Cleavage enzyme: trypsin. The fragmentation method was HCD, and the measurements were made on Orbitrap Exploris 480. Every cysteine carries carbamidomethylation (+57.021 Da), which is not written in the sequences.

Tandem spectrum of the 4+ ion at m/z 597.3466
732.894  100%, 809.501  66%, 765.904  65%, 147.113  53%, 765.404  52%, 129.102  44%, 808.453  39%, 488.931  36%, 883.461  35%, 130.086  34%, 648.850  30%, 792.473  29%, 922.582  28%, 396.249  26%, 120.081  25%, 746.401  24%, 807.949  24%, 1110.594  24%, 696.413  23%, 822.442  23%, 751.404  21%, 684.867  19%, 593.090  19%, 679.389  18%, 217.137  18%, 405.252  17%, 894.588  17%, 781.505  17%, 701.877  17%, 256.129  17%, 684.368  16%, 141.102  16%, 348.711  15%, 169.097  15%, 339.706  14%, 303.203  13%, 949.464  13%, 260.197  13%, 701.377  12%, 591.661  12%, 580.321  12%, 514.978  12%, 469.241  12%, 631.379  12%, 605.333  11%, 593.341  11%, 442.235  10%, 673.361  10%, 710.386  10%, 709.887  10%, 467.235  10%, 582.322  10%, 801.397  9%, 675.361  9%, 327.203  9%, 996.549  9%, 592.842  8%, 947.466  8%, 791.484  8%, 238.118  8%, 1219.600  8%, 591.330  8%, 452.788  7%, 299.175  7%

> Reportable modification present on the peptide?
None to report.

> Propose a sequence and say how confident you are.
{"QQARLVLIPASVNLHDSIQGVK": "99%"}

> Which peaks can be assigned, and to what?
- y1-H2O, 129.102
- y1-NH3, 130.086
- PA-CO internal, 141.102
- y1, 147.113
- PA internal, 169.097
- PAS-H2O internal, 238.118
- PAS internal, 256.129
- b5(2+), 299.175
- y3, 303.203
- VNL internal, 327.203
- b6-H2O(2+), 339.706
- b6(2+), 348.711
- b7-H2O(2+), 396.249
- b7(2+), 405.252
- y8(2+), 442.235
- b8-H2O(2+), 452.788
- b4-NH3, 467.235
- PASVN internal, 469.241
- y14(3+), 488.931
- b5-NH3, 580.321
- PASVNL internal, 582.322
- prec-H2O(4+), 592.842
- prec-NH3(4+), 593.090
- prec-NH3(4+)+i, 593.341
- y11(2+), 605.333
- y6, 631.379
- y12(2+), 648.850
- y13-H2O(2+), 675.361
- b6-NH3, 679.389
- y13(2+), 684.368
- y13(2+)+i, 684.867
- b6, 696.413
- y14(2+), 732.894
- y7, 746.401
- a7, 781.505
- b7-H2O, 791.484
- b7-NH3, 792.473
- b7, 809.501
- y8, 883.461
- a8, 894.588
- b8, 922.582
- y9, 996.549
- y10, 1110.594

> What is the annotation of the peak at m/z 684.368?
Ion: y13(2+). m/z: 684.368. Corresponds to the last 13 residues (ASVNLHDSIQGVK), charge 2+.